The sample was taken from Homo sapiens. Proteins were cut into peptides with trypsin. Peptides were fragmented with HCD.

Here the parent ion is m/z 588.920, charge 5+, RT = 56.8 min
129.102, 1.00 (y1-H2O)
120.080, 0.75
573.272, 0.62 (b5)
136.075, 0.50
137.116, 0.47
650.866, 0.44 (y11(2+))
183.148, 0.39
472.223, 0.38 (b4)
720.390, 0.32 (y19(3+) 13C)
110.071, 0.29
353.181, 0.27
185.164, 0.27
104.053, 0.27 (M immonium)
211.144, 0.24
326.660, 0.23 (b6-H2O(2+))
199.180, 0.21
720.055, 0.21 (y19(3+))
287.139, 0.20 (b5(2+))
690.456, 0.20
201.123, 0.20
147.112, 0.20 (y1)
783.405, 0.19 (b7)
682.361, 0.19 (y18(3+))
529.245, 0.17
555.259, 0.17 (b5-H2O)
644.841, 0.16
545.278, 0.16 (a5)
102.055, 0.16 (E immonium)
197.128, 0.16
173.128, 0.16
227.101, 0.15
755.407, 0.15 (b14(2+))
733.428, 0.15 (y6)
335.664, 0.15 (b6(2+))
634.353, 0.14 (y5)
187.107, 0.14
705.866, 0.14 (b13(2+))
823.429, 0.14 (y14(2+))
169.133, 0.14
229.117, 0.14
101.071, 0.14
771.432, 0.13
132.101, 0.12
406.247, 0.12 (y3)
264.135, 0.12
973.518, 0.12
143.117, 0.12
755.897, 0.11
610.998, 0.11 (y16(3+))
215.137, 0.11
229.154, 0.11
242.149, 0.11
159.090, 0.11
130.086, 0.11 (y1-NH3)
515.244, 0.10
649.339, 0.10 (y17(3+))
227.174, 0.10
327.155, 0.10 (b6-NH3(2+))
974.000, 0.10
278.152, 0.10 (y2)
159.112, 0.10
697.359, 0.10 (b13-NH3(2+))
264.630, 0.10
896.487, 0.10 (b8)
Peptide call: NRSNTPILVDGKDVMPEVNKVLDKMK (confidence 99%)
Matched intensity: 49%
Order not fixed by the main ion series: N1-N4, G11-K12, P16-K20, L22-D23